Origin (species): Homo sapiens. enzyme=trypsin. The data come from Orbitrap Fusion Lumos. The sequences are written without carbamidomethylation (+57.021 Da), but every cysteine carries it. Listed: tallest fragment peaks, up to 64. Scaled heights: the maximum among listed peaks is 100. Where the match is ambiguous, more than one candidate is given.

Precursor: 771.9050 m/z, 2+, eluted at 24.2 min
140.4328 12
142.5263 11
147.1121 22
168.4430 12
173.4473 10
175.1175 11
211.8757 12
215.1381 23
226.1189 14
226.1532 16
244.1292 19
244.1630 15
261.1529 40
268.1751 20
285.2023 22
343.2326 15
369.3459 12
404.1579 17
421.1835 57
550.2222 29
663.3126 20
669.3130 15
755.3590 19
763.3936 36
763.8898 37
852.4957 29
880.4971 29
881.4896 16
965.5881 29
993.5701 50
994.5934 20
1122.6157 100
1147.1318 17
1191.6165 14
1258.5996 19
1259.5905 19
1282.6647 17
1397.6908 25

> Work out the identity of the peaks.
y1 147.1121; y2 261.1529; y3 421.1835; y4 550.2222; y5 663.3126; y10 1258.5996; b2 285.2023; b7 880.4971; b8 993.5701; b9 1122.6157; b10 1282.6647; y2-NH3 244.1292; y3-NH3 404.1579; b2-NH3 268.1751; a7 852.4957; a8 965.5881; p-NH3^2 763.3936; internal PQ 226.1189; internal KP 226.1532; p-NH3^2 M+1 763.8898

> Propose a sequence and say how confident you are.
RKPQEQLLECNK [99%]

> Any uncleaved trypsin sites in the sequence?
Missed cleavage count: 1; located after R1.